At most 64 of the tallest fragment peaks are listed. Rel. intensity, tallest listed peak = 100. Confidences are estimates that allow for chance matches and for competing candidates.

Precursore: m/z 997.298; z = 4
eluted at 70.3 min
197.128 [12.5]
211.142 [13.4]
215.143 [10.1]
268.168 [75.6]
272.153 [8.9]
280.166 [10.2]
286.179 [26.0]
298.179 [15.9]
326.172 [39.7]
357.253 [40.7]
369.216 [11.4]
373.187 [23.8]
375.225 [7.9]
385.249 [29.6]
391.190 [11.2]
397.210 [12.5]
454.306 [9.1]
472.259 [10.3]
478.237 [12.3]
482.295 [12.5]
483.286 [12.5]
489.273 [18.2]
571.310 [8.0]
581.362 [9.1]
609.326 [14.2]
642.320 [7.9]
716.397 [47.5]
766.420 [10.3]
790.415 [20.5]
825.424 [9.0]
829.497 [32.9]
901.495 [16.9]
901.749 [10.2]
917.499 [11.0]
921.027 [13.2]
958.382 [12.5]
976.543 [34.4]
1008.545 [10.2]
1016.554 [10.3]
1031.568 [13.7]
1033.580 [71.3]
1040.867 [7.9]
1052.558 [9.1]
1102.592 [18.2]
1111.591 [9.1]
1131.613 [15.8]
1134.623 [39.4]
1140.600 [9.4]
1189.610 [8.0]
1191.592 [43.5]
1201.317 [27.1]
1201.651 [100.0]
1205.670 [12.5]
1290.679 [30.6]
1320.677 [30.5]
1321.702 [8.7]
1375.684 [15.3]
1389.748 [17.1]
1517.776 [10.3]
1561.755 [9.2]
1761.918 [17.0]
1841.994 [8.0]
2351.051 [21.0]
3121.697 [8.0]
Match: LTAVPLSALVDEPVHIQVTGLAPFQVVC(cam)LQASLKDEK
Conf.: good, 90%
Runners-up: none
Mods: carbamidomethylation on C28
Annotated peaks: {"391.19": "y3", "790.42": "y7", "1031.57": "y9", "1191.59": "y10", "1290.68": "y11", "1389.75": "y12", "1517.78": "y13", "1761.92": "y15", "1052.56": "y19^2", "1040.87": "y28^3", "1201.32": "y33^3", "215.14": "b2", "286.18": "b3", "385.25": "b4", "482.30": "b5", "1841.99": "y34-H2O^2", "197.13": "b2-H2O", "268.17": "b3-H2O", "326.17": "internal EPV", "369.22": "internal TAVP", "373.19": "internal PFQ", "472.26": "internal PFQV", "581.36": "internal PLSALV", "1201.65": "y33^3 isotope"}

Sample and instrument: The protein sample was treated with trypsin for digestion.